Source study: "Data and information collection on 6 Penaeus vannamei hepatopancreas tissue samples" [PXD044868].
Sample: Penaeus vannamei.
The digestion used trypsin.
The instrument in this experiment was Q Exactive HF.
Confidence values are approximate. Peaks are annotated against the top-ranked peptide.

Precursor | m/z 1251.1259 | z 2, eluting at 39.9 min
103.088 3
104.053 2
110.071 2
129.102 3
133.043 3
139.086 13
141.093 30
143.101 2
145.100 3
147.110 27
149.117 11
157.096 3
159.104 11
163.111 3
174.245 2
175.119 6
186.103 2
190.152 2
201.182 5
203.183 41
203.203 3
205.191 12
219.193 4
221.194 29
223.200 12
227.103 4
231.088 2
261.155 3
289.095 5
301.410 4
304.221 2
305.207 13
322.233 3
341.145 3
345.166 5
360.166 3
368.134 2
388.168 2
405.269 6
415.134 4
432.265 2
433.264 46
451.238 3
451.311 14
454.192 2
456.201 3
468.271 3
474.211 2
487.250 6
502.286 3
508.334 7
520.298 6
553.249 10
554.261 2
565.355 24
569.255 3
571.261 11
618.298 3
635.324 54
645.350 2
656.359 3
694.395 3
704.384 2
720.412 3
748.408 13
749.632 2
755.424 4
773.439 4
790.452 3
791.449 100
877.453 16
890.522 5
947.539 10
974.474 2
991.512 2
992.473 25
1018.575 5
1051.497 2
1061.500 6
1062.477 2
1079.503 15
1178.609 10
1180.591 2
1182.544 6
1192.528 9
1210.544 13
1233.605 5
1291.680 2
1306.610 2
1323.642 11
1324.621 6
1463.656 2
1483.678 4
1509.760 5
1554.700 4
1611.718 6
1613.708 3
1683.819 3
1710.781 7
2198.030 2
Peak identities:
451.31 → y1 +K[+304.2054]
508.33 → y2 +G
565.36 → y3 +G
694.40 → y4 +E
791.45 → y5 +P
890.52 → y6 +V
947.54 → y7 +G
1018.58 → y8 +A
1178.61 → y9 +C[+57.0215]
1291.68 → y10 +I
1509.76 → y12 +SM
433.26 → b1 +[+304.2054]-Q
520.30 → b2 +S
635.32 → b3 +D
748.41 → b4 +I
877.45 → b5 +E
992.47 → b6 +D
1079.50 → b7 +S
1210.54 → b8 +M
1323.64 → b9 +I
1554.70 → b11 +C[+57.0215]A
1611.72 → b12 +G
1710.78 → b13 +V
773.44 → y5-18
502.29 → b2-18
618.30 → b3-17
974.47 → b6-18
1061.50 → b7-18
1062.48 → b7-17
1192.53 → b8-18
1306.61 → b9-17
405.27 → a1
720.41 → a4
1182.54 → a8
129.10 → GV-28 internal
157.10 → GV internal
289.10 → C[+57.0215]AG internal
341.15 → PEGG internal
104.05 → M immonium
133.04 → C(cam) immonium
Proposed peptides:
1. [+304.2054]-QSDIEDSMIC[+57.0215]AGVPEGGK[+304.2054] (99%)
Mods: an iTRAQ 8-plex tag on the N-terminus, carbamidomethylation on C10 and an iTRAQ 8-plex tag on K18
Elemental formula: C90[13C]14H173N27[15N]2O37S2
Theoretical neutral mass: 2500.2399 Da
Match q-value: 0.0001
Measured neutral mass: 2500.237 Da
Residues the ladder does not order: none